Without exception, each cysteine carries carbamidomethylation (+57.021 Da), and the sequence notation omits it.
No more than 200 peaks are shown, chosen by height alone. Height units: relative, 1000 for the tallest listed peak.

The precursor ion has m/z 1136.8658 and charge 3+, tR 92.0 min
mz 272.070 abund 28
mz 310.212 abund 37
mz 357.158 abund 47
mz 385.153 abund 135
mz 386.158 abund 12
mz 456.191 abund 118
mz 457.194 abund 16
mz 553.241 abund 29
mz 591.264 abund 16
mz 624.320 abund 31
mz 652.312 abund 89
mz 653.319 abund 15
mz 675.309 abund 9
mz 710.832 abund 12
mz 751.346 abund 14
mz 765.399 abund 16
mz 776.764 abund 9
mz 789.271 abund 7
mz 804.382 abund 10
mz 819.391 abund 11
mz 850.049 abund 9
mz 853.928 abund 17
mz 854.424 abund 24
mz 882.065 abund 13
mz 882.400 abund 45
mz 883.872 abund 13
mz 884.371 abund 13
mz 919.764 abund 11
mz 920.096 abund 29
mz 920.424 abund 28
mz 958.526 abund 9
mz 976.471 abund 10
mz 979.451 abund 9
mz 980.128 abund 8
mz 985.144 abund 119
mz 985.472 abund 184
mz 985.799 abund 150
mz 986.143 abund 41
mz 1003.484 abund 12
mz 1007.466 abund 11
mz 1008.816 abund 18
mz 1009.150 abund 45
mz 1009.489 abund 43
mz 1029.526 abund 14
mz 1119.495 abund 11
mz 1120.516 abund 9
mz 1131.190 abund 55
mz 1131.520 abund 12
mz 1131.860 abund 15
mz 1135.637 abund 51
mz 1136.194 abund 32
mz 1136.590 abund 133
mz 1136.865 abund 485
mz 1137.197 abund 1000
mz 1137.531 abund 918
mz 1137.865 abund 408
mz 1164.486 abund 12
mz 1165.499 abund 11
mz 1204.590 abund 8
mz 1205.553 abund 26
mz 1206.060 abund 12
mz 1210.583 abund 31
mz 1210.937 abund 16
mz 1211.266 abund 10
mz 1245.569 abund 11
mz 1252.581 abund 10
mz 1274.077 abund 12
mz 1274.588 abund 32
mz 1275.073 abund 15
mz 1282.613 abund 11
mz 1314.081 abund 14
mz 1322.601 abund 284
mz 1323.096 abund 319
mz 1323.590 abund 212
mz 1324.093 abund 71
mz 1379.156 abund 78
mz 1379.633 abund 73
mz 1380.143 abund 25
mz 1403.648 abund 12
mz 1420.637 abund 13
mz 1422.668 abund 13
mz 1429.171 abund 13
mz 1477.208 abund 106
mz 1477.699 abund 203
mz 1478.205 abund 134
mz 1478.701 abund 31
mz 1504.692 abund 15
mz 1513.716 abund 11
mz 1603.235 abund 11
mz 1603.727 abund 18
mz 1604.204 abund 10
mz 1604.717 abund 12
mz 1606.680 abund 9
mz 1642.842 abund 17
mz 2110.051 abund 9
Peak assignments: 591.264 [y5], 1164.486 [y10], 675.309 [y12(2+)], 1420.637 [y13], 710.832 [y13(2+)], 1606.680 [y15], 883.872 [y16(2+)], 1119.495 [y20(2+)], 1205.553 [y22(2+)], 1274.077 [y23(2+)], 1322.601 [y24(2+)], 1379.156 [y25(2+)], 1477.208 [y27(2+)], 1008.816 [y28(3+)], 272.070 [b2], 385.153 [b3], 456.191 [b4], 553.241 [b5], 652.312 [b6], 765.399 [b7], 1642.842 [b15], 1603.235 [b29(2+)], 1274.588 [y11-H2O], 1314.081 [y24-NH3(2+)], 357.158 [a3], 624.320 [a6], 1131.190 [precursor-NH3(3+)], 1136.865 [precursor(3+)], 310.212 [int. PVL], 386.158 [b3 iso1], 457.194 [b4 iso1], 653.319 [b6 iso1], 884.371 [y16(2+) iso1], 1009.150 [y28(3+) iso1], 1009.489 [y28(3+) iso2], 1131.520 [precursor-NH3(3+) iso1], 1131.860 [precursor-NH3(3+) iso2], 1137.197 [precursor(3+) iso1], 1137.531 [precursor(3+) iso2], 1137.865 [precursor(3+) iso3], 1165.499 [y10 iso1], 1206.060 [y22(2+) iso1], 1323.096 [y24(2+) iso1], 1323.590 [y24(2+) iso2], 1324.093 [y24(2+) iso3], 1477.699 [y27(2+) iso1], 1478.205 [y27(2+) iso2], 1478.701 [y27(2+) iso3], 1603.727 [b29(2+) iso1]
Candidate sequences: {"[Gln->pyro-Glu]-QCIAPVLPHTAVCLVCGEAGKEDTVEEEEGK": 0.99}
Modifications: cyclisation to pyroglutamate on the N-terminus
Calculated mass: 3407.5683 Da
Mass error: +2.1 ppm
Bonds covered: 16 of 30
Source protein: Lysine-specific demethylase 2B (KDM2B, Q8NHM5)
Protein positions: 650-680
Protein's organism: Homo sapiens

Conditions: The sample was sourced from Homo sapiens. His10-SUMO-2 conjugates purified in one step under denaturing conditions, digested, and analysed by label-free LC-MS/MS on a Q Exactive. Conditions of this sample: strain: U2OS; treatment: untreated; time: 0 h; extract: His10-SUMO-2 conjugate purification (denaturing). The peptides result from digestion with trypsin. Fragmentation | HCD.